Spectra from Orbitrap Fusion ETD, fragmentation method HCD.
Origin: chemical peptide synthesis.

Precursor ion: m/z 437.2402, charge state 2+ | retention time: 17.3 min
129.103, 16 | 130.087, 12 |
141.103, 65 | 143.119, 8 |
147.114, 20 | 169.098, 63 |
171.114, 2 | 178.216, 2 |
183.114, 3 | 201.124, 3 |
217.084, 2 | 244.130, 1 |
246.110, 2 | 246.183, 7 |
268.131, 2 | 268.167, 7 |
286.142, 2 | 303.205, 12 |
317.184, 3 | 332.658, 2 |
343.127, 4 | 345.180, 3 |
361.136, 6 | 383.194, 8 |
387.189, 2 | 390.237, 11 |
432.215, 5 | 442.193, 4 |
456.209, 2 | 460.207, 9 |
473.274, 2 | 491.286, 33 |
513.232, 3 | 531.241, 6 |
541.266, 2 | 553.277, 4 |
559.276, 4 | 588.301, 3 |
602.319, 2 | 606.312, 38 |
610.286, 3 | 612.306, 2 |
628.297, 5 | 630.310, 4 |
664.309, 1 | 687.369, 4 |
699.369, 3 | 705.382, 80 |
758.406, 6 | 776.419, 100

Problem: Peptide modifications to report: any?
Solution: No, nothing to report.

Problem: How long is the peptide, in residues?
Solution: Residue count: 9.

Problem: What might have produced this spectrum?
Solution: PAVDTSGVK - almost certain

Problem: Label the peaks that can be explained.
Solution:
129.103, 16 y1-H2O | 130.087, 12 y1-NH3 |
141.103, 65 a2 | 143.119, 8 int. AV-CO |
147.114, 20 y1 | 169.098, 63 b2 |
171.114, 2 int. AV | 178.216, 2 unassigned |
183.114, 3 unassigned | 201.124, 3 unassigned |
217.084, 2 int. DT | 244.130, 1 int. SGV |
246.110, 2 int. TSG | 246.183, 7 y2 |
268.131, 2 unassigned | 268.167, 7 b3 |
286.142, 2 int. AVD | 303.205, 12 y3 |
317.184, 3 unassigned | 332.658, 2 unassigned |
343.127, 4 unassigned | 345.180, 3 int. TSGV |
361.136, 6 int. DTSG | 383.194, 8 b4 |
387.189, 2 int. AVDT | 390.237, 11 y4 |
432.215, 5 unassigned | 442.193, 4 unassigned |
456.209, 2 unassigned | 460.207, 9 unassigned |
473.274, 2 y5-H2O | 491.286, 33 y5 |
513.232, 3 unassigned | 531.241, 6 unassigned |
541.266, 2 unassigned | 553.277, 4 unassigned |
559.276, 4 unassigned | 588.301, 3 y6-H2O |
602.319, 2 unassigned | 606.312, 38 y6 |
610.286, 3 b7-H2O | 612.306, 2 unassigned |
628.297, 5 b7 | 630.310, 4 unassigned |
664.309, 1 unassigned | 687.369, 4 y7-H2O |
699.369, 3 unassigned | 705.382, 80 y7 |
758.406, 6 y8-H2O | 776.419, 100 y8

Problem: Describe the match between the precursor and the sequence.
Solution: Expected m/z 437.2374; deviation +6.3 ppm.

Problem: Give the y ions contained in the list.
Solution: y1, y2, y3, y4, y5, y6, y7 and y8.

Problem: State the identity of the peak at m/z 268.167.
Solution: That's b3 at m/z 268.167, in other words the first 3 residues (PAV), charge 1+.